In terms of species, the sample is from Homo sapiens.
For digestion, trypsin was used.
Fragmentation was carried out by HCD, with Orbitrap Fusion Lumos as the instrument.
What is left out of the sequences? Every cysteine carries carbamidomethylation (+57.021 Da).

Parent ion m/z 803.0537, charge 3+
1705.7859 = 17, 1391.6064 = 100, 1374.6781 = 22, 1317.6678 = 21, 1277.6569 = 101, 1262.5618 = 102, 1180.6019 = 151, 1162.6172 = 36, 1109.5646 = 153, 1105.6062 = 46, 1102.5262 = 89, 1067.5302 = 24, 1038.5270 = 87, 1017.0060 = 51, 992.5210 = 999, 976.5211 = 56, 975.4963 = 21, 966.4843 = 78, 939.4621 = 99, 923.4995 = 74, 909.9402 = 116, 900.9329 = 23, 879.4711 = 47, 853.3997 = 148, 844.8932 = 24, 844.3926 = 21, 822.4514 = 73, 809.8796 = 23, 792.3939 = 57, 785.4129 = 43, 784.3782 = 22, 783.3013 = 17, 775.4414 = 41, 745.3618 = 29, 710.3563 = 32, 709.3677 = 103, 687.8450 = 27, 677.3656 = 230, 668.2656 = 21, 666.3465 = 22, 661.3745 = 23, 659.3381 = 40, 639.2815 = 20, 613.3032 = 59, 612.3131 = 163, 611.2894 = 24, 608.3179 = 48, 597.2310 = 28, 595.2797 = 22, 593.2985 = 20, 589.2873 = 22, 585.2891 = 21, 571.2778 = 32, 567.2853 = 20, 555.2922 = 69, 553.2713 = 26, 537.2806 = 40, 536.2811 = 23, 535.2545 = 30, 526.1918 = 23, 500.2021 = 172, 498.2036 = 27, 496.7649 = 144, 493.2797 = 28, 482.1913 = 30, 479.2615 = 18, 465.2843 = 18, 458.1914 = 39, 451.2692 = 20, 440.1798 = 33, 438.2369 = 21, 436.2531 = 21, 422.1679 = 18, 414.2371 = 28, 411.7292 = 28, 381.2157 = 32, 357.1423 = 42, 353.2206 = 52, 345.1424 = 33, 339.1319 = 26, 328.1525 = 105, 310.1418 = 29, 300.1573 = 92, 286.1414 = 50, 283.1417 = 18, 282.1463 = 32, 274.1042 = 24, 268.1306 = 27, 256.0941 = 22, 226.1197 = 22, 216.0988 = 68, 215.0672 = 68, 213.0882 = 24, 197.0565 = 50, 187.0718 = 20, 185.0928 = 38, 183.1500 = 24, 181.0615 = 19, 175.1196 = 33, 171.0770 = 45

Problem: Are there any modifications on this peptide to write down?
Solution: Yes. What should be reported: deamidation on N2 and deamidation on N10.

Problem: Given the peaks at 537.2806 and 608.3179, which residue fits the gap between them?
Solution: Subtraction gives 71.0373, which matches the residue mass of alanine (A) (71.0371).

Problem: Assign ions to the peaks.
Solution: y10 (1109.5646), y11 (1180.6019), y16²⁺ (853.3997), y17²⁺ (909.9402), y6 (709.3677), y9 (1038.5270), y18²⁺ (966.4843), y8 (923.4995), y7 (822.4514), y19²⁺ (1017.0060), y5 (608.3179), b4-H2O (357.1423), y12²⁺ (659.3381), y4 (537.2806), b5-H2O (458.1914), y1 (175.1196), b6-H2O (571.2778), y14²⁺ (745.3618), y7²⁺ (411.7292), y13²⁺ (687.8450), y20²⁺ (1067.5302), y16-H2O²⁺ M+1 (844.8932), b3 (274.1042), y17-H2O²⁺ (900.9329), y15²⁺ (809.8796), b3-H2O (256.0941), b6 (589.2873), y13 (1374.6781), y12 (1317.6678), y16-H2O²⁺ (844.3926), y16 (1705.7859)

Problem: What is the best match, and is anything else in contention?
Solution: GN[+0.9840]TTTLISEN[+0.9840]GHAADTLTATNFR
Match confidence: 95%
Not ruled out: none

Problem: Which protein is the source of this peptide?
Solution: Latent-transforming growth factor beta-binding protein 1 (LTBP1, Q14766), residues 377 to 399.

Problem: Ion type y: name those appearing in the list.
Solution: y1, y4, y5, y6, y7, y8, y9, y10, y11, y12, y13, y14, y15, y16, y17, y18, y19 and y20.

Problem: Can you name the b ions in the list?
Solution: b3 and b6.

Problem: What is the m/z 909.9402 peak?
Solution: The peak at m/z 909.9402 comes from y17²⁺, that is, the last 17 residues (ISENGHAADTLTATNFR), charge 2+.